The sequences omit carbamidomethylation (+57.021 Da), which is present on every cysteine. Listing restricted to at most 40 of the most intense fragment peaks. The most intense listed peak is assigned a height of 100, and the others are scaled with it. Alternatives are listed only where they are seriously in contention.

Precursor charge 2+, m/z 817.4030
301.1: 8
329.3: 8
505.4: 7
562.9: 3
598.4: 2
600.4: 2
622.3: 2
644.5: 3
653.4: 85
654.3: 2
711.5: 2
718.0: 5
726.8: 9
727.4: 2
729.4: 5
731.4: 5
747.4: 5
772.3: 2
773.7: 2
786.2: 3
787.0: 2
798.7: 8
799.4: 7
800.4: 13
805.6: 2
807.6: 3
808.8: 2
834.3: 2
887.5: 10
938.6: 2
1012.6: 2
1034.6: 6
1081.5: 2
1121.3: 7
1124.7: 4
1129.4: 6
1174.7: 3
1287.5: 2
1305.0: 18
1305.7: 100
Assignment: ATGVPSSFSPVVHWY
Posterior probability: 99%
Monoisotopic mass: 1632.7936 Da | Error: -1.3 ppm | Intensity explained: 74% | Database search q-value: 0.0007 | Neutral mass: 1632.791 Da
Peak annotations: 505.4 is y3, 800.4 is y6, 887.5 is y7, 1034.6 is y8, 1305.7 is y11, 653.4 is y11^2, 731.4 is y13^2, 329.3 is b4, 600.4 is b7, 747.4 is b8, 834.3 is b9, 726.8 is b14^2, 644.5 is y11-H2O^2, 729.4 is b8-H2O, 1012.6 is b11-H2O, 301.1 is a4

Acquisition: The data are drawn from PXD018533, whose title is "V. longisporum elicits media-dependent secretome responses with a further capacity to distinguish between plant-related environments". Material from Verticillium longisporum was analysed. Experimental condition: strain: Vl43; material: culture supernatant (exoproteome); medium: simulated xylem medium; time: 4 days in test medium after 4 days pre-culture. The proteins had been digested by trypsin. Spectra from LTQ Orbitrap Velos, fragmentation method CID. Low-resolution MS/MS; allow 0.5 m/z on fragment masses.